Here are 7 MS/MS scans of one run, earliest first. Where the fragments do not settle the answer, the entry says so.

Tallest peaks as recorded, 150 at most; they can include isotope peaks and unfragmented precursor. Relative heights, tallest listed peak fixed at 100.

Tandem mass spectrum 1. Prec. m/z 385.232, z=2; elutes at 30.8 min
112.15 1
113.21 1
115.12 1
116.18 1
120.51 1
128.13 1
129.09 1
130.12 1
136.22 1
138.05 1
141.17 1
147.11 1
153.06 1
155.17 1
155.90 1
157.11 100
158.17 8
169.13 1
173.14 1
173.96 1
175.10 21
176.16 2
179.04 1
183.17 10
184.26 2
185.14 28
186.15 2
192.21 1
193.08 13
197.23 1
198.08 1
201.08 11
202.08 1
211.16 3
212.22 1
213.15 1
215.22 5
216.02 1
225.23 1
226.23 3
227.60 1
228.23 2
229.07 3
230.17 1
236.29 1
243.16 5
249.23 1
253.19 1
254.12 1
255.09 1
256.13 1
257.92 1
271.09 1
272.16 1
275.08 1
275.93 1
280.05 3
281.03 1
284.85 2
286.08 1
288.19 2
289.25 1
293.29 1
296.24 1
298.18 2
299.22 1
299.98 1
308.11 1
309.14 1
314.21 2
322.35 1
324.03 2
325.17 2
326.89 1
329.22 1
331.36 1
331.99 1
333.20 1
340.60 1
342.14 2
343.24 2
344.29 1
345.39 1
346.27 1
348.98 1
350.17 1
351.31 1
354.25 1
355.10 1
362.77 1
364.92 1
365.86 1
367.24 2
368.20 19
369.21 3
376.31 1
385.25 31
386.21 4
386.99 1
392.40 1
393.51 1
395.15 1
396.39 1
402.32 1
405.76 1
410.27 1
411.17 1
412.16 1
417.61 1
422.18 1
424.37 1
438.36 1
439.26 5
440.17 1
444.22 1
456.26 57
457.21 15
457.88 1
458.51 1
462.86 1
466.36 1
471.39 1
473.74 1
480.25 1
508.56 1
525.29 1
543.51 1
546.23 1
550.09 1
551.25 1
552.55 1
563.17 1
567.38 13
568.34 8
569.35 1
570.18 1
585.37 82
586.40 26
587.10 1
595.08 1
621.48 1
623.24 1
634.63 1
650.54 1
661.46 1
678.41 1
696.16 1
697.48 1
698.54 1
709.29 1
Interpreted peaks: 175.10 -> y1 +R | 456.26 -> y4 +API | 585.37 -> y5 +E | 185.14 -> b2 +AL | 314.21 -> b3 +E | 368.20 -> y3-NH3 | 439.26 -> y4-NH3 | 157.11 -> a2 | 567.38 -> y5-H2O or a6 | 369.21 -> y3-NH3 isotope | 440.17 -> y4-NH3 isotope | 457.21 -> y4 isotope | 586.40 -> y5 isotope
Suggested sequence: ALEAPIR
How sure: fairly high, 85%
Theoretical neutral mass: 768.4494 Da
Residues whose order the peaks leave open: A1-L2, A4-I6

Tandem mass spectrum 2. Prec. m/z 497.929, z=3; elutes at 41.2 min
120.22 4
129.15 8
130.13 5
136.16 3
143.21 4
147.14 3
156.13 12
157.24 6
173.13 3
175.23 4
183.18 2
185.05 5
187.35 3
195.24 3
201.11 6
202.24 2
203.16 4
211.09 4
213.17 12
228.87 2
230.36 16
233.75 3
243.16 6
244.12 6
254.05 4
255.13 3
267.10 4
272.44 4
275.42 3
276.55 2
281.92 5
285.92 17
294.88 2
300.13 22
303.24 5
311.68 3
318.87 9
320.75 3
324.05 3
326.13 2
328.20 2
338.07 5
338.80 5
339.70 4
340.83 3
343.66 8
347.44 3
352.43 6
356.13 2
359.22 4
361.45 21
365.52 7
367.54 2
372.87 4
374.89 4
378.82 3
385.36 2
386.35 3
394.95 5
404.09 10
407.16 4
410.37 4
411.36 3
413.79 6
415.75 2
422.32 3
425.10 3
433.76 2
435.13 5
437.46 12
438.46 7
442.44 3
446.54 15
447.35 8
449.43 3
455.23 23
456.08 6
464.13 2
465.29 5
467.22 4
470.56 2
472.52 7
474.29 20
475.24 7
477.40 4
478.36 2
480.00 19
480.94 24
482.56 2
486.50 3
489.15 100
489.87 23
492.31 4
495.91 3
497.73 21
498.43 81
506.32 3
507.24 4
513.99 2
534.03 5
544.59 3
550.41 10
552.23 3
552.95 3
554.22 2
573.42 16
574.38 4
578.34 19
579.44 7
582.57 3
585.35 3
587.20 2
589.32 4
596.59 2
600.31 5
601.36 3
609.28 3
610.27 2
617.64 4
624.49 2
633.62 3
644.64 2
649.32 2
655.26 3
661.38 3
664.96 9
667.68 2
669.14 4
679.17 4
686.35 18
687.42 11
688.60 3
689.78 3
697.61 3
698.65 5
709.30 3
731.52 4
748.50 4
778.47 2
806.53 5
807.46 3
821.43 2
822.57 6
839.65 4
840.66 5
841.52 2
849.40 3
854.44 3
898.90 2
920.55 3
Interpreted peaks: 474.29 -> y4 | 589.32 -> y5 +D | 686.35 -> y6 +P | 156.13 -> b3++ +RPG | 465.29 -> b5 +PG | 578.34 -> b6 +L | 806.53 -> b8 +PM | 404.09 -> b8++ | 129.15 -> a1 | 550.41 -> a6 | 475.24 -> y4 isotope | 579.44 -> b6 isotope
Suggested sequence: RPGPGLPMPDTTPR
How sure: high, 98%
Theoretical neutral mass: 1490.7664 Da
Residues whose order the peaks leave open: R1-G3, P4-G5, P7-M8, T11-R14

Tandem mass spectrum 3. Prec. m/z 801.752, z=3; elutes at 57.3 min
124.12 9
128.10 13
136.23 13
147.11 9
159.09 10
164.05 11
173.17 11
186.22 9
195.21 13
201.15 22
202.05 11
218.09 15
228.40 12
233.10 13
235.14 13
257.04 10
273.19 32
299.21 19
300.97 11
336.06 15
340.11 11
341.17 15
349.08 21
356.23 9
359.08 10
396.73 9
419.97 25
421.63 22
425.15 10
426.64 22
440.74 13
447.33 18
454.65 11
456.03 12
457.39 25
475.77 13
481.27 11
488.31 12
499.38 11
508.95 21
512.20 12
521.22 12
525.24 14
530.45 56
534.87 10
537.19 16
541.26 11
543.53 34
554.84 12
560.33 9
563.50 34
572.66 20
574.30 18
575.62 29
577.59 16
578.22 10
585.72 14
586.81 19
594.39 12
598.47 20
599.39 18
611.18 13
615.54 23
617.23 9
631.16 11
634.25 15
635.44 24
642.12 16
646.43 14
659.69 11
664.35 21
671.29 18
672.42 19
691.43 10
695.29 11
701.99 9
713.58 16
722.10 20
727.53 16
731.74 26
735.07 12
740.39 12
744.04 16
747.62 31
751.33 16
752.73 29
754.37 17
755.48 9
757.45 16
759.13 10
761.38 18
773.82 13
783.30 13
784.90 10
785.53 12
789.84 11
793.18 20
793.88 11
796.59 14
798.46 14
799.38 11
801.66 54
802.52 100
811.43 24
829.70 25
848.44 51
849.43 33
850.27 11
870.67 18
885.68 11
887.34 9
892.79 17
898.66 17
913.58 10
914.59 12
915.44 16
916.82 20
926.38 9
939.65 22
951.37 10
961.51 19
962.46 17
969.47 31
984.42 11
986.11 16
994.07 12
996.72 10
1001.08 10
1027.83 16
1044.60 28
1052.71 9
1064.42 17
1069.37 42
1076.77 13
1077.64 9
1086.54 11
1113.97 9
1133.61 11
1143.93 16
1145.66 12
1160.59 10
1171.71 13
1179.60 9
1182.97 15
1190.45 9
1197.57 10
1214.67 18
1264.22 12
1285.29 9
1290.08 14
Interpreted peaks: 147.11 -> y1 +K | 447.33 -> y4 +NDA | 575.62 -> y5 +Q | 646.43 -> y6 +A | 747.62 -> y7 +T | 848.44 -> y8 +T | 961.51 -> y9 +L | 1076.77 -> y10 +D | 201.15 -> b2 +VT | 543.53 -> b5 +TLK | 672.42 -> b6 +E | 785.53 -> b7 +L | 913.58 -> b8 +Q | 457.39 -> b8++ | 722.10 -> b13++ | 915.44 -> b17++ | 996.72 -> b9-H2O | 849.43 -> y8 isotope | 1077.64 -> y10 isotope
Suggested sequence: VTTLKELQTAQNDLTTAQNDAK
How sure: high, 99%
Theoretical neutral mass: 2402.2289 Da
Residues whose order the peaks leave open: V1-T2, T3-K5, T9-N12, N19-A21

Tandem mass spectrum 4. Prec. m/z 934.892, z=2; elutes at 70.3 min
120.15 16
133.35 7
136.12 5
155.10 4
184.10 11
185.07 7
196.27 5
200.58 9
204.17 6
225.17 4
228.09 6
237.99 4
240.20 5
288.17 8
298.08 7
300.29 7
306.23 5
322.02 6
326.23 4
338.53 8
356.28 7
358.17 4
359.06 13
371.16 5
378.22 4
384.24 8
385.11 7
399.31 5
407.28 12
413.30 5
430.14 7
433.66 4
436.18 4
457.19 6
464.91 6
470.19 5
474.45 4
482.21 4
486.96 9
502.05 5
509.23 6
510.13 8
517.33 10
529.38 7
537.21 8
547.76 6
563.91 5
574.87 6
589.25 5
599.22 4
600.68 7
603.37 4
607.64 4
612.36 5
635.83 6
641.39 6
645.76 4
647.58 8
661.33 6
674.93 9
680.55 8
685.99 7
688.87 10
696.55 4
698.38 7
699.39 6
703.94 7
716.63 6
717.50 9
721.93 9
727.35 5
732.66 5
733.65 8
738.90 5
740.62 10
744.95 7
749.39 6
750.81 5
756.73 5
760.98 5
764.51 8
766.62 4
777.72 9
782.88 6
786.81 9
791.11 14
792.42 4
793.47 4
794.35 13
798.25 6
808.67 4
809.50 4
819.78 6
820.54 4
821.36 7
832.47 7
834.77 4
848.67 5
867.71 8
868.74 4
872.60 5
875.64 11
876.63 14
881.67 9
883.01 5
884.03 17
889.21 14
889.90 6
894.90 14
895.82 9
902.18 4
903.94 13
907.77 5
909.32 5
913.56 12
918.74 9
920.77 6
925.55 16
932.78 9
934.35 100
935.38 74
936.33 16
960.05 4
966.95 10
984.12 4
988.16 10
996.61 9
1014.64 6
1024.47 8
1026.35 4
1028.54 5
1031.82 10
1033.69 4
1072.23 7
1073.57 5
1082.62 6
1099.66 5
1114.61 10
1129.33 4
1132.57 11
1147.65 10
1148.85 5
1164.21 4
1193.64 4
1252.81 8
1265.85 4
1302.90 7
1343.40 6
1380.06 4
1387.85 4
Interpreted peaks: none made
Suggested sequence: none found

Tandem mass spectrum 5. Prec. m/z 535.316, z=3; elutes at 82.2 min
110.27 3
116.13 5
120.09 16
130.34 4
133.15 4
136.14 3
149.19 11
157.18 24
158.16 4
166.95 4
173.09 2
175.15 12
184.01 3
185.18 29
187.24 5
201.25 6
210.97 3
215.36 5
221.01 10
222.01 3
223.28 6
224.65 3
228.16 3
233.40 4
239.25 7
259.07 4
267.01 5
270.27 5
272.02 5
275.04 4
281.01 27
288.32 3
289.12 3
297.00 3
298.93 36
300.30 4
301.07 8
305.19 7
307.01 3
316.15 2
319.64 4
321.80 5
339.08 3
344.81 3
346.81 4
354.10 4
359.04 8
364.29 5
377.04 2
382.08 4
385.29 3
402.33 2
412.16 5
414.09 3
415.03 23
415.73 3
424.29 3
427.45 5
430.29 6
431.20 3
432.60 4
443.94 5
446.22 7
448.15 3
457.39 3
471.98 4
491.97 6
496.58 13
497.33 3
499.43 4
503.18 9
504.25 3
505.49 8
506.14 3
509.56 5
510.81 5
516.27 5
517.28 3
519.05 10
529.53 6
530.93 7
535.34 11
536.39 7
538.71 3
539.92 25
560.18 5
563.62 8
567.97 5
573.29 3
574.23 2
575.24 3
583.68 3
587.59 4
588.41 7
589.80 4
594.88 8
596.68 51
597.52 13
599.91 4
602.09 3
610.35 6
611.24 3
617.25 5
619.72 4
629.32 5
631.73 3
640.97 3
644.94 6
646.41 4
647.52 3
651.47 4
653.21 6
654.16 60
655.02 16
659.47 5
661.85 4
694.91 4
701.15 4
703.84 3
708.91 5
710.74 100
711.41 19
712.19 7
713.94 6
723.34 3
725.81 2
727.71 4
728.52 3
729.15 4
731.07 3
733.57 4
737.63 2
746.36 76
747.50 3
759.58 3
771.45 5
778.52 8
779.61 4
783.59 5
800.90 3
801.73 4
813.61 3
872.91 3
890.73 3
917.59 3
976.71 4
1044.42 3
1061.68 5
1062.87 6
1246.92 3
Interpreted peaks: 175.15 -> y1 +R | 778.52 -> y6 | 496.58 -> y8++ +GR | 539.92 -> y9++ +S | 596.68 -> y10++ +I | 654.16 -> y11++ +D | 710.74 -> y12++ +I | 746.36 -> y13++ +A | 185.18 -> b2 +IA | 157.18 -> a2 or y1-H2O | 120.09 -> imm. F | 779.61 -> y6 isotope
Suggested sequence: IAIDISGRPFLVFR
How sure: high, 98%
Theoretical neutral mass: 1602.9246 Da
Source protein: Imidazoleglycerol-phosphate dehydratase (hisB, A9W5T6)
Organism: Methylorubrum extorquens
Residues whose order the peaks leave open: G7-R8, P9-F13

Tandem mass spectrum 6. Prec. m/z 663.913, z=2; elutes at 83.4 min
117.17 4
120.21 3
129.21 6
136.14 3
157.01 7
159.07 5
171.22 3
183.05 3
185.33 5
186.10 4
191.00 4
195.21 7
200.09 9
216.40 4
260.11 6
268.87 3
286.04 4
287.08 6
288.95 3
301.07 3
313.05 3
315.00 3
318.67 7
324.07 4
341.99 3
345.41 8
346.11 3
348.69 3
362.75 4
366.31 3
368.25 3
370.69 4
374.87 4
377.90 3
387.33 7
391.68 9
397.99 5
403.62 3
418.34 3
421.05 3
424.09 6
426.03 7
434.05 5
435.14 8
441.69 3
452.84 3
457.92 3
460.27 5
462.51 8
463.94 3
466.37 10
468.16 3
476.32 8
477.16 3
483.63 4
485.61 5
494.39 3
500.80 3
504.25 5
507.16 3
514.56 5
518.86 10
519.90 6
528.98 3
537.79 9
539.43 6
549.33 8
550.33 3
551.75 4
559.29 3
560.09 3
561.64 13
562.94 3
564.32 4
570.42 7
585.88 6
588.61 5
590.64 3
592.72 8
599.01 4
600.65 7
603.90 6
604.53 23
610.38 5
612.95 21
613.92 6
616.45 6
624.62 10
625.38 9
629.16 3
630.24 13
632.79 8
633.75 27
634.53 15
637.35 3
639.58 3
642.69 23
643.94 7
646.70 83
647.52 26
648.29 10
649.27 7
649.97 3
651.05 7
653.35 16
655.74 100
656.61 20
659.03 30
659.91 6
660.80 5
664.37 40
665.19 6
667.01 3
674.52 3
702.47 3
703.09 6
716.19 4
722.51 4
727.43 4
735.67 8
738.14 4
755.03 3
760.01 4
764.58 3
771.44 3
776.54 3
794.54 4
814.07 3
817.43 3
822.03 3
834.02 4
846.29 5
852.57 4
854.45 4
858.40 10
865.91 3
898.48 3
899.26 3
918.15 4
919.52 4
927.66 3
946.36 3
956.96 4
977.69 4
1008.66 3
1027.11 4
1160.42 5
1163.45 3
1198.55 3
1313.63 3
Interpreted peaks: 260.11 -> y2 +LK | 466.37 -> b4-NH3 | 564.32 -> b5-H2O | 919.52 -> b9-NH3 | 655.74 -> p-NH3++
Suggested sequence: QQLLVLIGAMLK
How sure: low, 50%

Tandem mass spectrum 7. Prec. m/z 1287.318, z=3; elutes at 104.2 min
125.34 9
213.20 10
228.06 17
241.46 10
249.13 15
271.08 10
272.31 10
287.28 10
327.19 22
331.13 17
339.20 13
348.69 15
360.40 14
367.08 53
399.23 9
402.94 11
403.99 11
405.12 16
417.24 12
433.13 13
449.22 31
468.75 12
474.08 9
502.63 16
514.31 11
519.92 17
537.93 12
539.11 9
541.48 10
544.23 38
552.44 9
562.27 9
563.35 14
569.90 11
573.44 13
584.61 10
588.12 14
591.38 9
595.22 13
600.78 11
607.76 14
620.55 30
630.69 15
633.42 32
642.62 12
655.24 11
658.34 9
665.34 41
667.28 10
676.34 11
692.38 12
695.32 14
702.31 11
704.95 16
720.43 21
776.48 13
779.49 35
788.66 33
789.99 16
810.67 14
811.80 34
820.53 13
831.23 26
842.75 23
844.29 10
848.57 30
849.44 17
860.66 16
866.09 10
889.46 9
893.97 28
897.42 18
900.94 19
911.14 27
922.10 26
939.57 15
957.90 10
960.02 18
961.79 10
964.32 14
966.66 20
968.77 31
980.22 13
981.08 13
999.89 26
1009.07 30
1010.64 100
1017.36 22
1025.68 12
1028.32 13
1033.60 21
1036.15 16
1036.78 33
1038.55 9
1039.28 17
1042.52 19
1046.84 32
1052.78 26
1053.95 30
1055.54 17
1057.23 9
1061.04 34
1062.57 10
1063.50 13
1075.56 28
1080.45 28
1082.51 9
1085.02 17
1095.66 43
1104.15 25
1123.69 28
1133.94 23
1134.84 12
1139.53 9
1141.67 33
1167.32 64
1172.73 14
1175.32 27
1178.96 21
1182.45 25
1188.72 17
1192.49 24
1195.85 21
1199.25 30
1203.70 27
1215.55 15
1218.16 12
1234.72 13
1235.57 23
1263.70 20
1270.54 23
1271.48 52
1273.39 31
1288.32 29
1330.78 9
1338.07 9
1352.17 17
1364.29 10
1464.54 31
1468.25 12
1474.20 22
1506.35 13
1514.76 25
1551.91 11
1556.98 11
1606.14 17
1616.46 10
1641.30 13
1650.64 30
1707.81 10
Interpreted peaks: none made
Suggested sequence: no peptide assigned

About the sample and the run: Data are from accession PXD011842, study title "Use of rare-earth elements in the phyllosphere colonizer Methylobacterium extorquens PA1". organism=Methylorubrum extorquens PA1. The sample: strain: PA1; material: bacterial cells; setting: in planta (Arabidopsis thaliana phyllosphere). Peptides were generated by digestion with trypsin. Instrument: Orbitrap Fusion; fragmentation: HCD. Fragments were measured at unit resolution, so match them within 0.5 m/z.